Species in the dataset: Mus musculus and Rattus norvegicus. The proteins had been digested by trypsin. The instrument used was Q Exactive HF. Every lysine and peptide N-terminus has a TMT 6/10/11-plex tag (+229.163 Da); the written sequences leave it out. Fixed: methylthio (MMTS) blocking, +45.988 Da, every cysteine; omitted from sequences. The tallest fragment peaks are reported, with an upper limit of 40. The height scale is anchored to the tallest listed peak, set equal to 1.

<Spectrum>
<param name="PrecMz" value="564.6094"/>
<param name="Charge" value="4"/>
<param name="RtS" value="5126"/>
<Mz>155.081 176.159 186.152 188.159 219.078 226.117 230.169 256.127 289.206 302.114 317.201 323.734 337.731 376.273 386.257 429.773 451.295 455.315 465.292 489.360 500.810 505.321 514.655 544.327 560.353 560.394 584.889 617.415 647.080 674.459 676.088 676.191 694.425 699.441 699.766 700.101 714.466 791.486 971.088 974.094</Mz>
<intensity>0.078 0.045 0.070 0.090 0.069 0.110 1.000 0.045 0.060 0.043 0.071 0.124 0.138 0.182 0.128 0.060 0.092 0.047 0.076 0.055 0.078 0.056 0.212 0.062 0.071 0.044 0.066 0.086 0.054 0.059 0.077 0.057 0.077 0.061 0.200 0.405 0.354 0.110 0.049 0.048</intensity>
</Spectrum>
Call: SKPSAASPKPGALK [99%]
Modified residues: only the fixed ones | Formula: C91[13C]16H183N21[15N]4O26 | Calculated mass: 2254.4184 Da | Mass error: -4.4 ppm | Backbone bonds with an ion: 12 of 13 | Source protein: Microtubule-associated protein 1B (Map1b, P15205) | Species: Rattus norvegicus | Precursor neutral mass: 2254.408 Da | Residues the ladder does not order: P8-K9
Explained peaks: y1 +K 376.273, y2 +L 489.360, y3 +A 560.394, y4 +G 617.415, y5 +P 714.466, y7^2 +PK 584.889, y10^2 +AAS 699.441, y12^2 +PS 791.486, y13^3 +K 647.080, b1 +S 317.201, b2 +K 674.459, b2^2 337.731, b3^2 +P 386.257, b4^2 +S 429.773, b5^2 +A 465.292, b6^2 +A 500.810, b7^2 +S 544.327, b9^3 +PK 514.655, a1 289.206, p-NH3^4 560.353, internal PG 155.081, internal PGA 226.117, internal PSA 256.127, internal KP 455.315, intact tag 230.169